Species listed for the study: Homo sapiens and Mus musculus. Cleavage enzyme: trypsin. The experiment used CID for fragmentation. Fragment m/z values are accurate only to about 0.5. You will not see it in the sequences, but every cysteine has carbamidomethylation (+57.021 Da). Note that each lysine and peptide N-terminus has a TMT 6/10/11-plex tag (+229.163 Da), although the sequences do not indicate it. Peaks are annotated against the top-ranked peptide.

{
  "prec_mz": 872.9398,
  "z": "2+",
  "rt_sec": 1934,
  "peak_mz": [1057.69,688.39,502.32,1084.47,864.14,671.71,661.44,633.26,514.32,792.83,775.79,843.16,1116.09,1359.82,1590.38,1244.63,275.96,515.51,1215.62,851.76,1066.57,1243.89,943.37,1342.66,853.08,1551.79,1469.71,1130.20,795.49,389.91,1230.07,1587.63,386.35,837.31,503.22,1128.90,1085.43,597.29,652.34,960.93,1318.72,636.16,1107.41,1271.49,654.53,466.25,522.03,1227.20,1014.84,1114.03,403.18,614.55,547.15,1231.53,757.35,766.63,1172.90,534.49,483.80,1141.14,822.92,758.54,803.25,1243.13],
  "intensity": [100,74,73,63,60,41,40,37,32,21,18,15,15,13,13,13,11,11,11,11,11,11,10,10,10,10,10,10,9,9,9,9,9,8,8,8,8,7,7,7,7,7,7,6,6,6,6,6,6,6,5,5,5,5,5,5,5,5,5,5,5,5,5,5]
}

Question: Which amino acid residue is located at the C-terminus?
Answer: R = arginine.

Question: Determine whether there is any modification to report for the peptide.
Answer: No modifications to list.

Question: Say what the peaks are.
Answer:
- y2, 275.96
- y4, 502.32
- y6, 688.39
- y7, 803.25
- y10, 1084.47
- y11, 1231.53
- y12, 1359.82
- b2, 386.35
- b3, 514.32
- b4, 661.44
- b8, 1057.69
- b10, 1243.89
- b12, 1469.71
- y10-H2O, 1066.57
- y12-NH3, 1342.66
- a10, 1215.62
- p-H2O^2+, 864.14
- y4 iso1, 503.22
- b3 iso1, 515.51
- y10 iso1, 1085.43

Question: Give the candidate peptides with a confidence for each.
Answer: GVQFPPSDGEPETR
Chance of being right: 99%

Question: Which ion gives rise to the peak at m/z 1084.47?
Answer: What appears at m/z 1084.47 is y10, namely the last 10 residues (PPSDGEPETR), charge 1+.